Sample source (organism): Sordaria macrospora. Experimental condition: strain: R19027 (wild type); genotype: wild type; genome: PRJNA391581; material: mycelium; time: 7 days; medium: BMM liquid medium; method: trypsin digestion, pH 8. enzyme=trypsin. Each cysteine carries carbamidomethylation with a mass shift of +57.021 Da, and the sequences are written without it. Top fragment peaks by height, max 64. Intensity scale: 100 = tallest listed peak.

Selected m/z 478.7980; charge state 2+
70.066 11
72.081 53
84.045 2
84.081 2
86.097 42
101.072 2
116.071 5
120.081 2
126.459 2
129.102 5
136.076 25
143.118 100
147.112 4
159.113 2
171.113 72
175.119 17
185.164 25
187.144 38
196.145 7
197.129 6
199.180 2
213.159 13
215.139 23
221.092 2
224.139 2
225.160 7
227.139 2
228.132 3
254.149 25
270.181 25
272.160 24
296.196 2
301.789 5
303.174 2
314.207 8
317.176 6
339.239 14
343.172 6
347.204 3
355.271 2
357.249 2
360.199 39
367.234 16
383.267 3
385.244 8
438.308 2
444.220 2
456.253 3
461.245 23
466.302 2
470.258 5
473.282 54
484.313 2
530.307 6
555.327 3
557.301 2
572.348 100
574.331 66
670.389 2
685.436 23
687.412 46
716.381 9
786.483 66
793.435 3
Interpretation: AVTIVIGGAR [99%]
Elemental formula: C42H77N13O12 | Monoisotopic mass: 955.5815 Da | Measured neutral mass: 955.581 Da
Peaks accounted for: y6 at 572.348 | a2 at 143.118 | b2 at 171.113 | y8 at 786.483 | y5 at 473.282 | Imm-V at 72.081 | Imm-L/I at 86.097 | y4 at 360.199 | int TI-CO at 187.144 | b3-H2O at 254.149 | int IV-CO at 185.164 | b3 at 272.160 | int TI at 215.139 | y7 at 685.436 | y1 at 175.119 | b4-H2O at 367.234 | int IV at 213.159 | b4 at 385.244 | int VTI at 314.207 | int TI-H2O at 197.129 | y4-NH3 at 343.172 | y6-NH3 at 555.327 | y5-NH3 at 456.253 | int IGG at 228.132 | y3 at 303.174 | b5 at 484.313 | a4 at 357.249 | int VTI-H2O at 296.196 | b5-H2O at 466.302
Probably co-isolated: GIVIINTAR, 2+, precursor 478.80. Ions: b3 at 270.181 | y3 at 347.204 | b4 at 383.267 | y4 at 461.245 | y5 at 574.331 | y6 at 687.412